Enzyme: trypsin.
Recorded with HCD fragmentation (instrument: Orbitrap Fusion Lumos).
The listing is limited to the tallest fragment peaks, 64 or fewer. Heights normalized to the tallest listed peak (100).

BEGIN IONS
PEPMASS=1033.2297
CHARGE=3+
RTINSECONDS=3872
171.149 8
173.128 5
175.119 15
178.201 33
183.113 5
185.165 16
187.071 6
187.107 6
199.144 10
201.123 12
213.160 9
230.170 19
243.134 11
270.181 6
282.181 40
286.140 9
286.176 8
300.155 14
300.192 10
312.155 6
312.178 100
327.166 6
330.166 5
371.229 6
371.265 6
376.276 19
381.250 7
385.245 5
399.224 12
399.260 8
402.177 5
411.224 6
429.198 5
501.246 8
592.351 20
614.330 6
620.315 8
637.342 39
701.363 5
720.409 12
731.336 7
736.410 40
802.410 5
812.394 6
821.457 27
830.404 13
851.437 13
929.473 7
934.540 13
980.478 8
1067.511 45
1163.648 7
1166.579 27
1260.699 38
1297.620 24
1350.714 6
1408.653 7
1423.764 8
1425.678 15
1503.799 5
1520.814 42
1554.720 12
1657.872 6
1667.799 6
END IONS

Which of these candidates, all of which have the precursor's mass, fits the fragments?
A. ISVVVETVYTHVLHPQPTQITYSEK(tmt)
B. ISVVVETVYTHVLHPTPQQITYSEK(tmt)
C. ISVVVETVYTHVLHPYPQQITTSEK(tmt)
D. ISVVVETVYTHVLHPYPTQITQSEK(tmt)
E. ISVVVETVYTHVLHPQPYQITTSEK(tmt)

ISVVVETVYTHVLHPYPTQITQSEK(tmt), candidate D.

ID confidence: very high, 99%
Fragment ions:
* 173.128 = a2
* 183.113 = b2-H2O
* 201.123 = b2
* 230.170 = cleaved tag
* 282.181 = b3-H2O
* 286.176 = int. SVV
* 300.192 = b3
* 312.155 = int. VET-H2O
* 327.166 = int. PTQ
* 330.166 = int. VET
* 371.265 = a4
* 376.276 = y1
* 381.250 = b4-H2O
* 385.245 = int. SVVV
* 399.260 = b4
* 402.177 = int. YTH
* 501.246 = int. VYTH
* 592.351 = y3
* 720.409 = y4
* 821.457 = y5
* 934.540 = y6
* 1163.648 = y8
* 1260.699 = y9
* 1423.764 = y10
* 1503.799 = y11-NH3
* 1520.814 = y11
* 1657.872 = y12